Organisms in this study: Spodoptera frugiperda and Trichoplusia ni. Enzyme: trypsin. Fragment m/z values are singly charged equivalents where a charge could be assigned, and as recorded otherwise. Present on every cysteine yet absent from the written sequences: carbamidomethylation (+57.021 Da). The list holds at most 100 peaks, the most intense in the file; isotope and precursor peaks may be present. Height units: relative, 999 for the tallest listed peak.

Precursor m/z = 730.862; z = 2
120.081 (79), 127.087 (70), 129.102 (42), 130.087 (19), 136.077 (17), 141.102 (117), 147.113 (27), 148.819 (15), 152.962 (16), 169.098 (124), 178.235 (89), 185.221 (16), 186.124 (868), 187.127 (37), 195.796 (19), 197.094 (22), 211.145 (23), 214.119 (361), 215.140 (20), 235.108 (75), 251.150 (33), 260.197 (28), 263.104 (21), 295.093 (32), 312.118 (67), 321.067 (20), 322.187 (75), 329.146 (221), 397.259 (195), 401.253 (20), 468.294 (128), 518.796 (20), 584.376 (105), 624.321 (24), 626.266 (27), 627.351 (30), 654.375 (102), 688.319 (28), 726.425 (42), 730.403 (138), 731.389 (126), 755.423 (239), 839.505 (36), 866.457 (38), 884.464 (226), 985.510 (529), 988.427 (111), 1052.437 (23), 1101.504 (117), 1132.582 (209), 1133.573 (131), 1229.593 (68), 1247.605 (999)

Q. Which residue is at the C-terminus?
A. K, lysine.

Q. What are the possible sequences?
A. NVDFTETWAHLK (0.99)

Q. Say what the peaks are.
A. {"147.113": "y1 +K", "260.197": "y2 +L", "397.259": "y3 +H", "468.294": "y4 +A", "654.375": "y5 +W", "755.423": "y6 +T", "884.464": "y7 +E", "985.510": "y8 +T", "1132.582": "y9 +F", "1247.605": "y10 +D", "214.119": "b2 +NV", "329.146": "b3 +D", "129.102": "y1-H2O", "130.087": "y1-NH3", "866.457": "y7-H2O", "1229.593": "y10-H2O", "197.094": "b2-NH3", "312.118": "b3-NH3", "186.124": "a2", "235.108": "internal DF-CO", "251.150": "internal HL", "263.104": "internal DF", "322.187": "internal AHL", "120.081": "Imm-F", "187.127": "a2 M+1"}

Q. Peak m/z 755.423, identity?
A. It is y6 at m/z 755.423: the last 6 residues (TWAHLK), charge 1+.

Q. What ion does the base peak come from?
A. At m/z 1247.605: y10, corresponding to the last 10 residues (DFTETWAHLK), charge 1+.

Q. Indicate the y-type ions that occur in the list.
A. y1, y2, y3, y4, y5, y6, y7, y8, y9 and y10.

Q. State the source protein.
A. Cullin-2 (LOC118280437, A0A9R0DJH9, Spodoptera frugiperda), residues 8 to 19 (other genes whose proteins hold it: 2).